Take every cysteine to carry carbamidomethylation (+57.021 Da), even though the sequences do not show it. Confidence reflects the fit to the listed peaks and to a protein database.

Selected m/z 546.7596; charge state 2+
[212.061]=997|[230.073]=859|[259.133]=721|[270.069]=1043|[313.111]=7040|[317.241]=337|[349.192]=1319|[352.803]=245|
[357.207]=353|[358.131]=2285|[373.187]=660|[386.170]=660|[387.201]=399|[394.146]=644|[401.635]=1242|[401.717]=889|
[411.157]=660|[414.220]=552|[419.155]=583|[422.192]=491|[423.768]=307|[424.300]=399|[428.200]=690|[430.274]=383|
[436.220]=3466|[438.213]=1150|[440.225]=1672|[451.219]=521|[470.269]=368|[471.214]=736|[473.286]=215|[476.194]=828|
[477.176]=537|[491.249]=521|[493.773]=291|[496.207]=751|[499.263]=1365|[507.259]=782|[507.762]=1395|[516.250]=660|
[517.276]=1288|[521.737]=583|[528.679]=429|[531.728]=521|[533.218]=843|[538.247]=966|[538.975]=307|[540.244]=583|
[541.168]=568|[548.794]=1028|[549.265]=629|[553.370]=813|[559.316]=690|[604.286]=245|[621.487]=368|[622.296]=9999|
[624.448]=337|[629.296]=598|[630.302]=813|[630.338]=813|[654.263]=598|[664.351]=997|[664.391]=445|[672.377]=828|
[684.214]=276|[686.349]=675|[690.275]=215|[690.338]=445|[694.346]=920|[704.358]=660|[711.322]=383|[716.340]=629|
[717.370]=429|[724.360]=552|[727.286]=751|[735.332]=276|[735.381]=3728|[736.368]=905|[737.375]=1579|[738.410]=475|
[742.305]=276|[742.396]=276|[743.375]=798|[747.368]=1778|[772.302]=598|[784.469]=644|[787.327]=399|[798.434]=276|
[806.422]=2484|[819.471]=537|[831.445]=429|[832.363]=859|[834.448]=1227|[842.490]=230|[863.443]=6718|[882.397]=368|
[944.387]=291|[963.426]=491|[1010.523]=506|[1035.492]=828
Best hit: DNGAIWSMAK
ID confidence: 99%
Modifications: none
Chemical formula: C47H73N13O15S
Theoretical neutral mass: 1091.5070 Da
Precursor mass error: -2.1 ppm
Matched intensity: 38%
Bonds covered: 6 of 9
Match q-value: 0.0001
Source protein: Flagellin FljL (fljL, P18914)
Residues: 43-52
Organism: Caulobacter vibrioides
Order not fixed by the main ion series: D1-N2, M8-K10
Fragment ions: 349.192 y(3); 436.220 y(4); 622.296 y(5); 735.381 y(6); 806.422 y(7); 863.443 y(8); 230.073 b(2); 358.131 b(4); 471.214 b(5); 604.286 y(5)-H2O; 717.370 y(6)-H2O; 212.061 b(2)-H2O; 270.069 b(3)-NH3; 727.286 b(7)-NH3; 538.247 precursor-NH3++; 387.201 int(IWS); 476.194 int(WSMA)

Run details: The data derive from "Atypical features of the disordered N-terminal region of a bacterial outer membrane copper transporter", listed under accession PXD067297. The sample was taken from Caulobacter vibrioides NA1000. Sample details: strain: NA1000; medium: PYE. Protease for the digest: trypsin. MS/MS acquired on timsTOF Pro.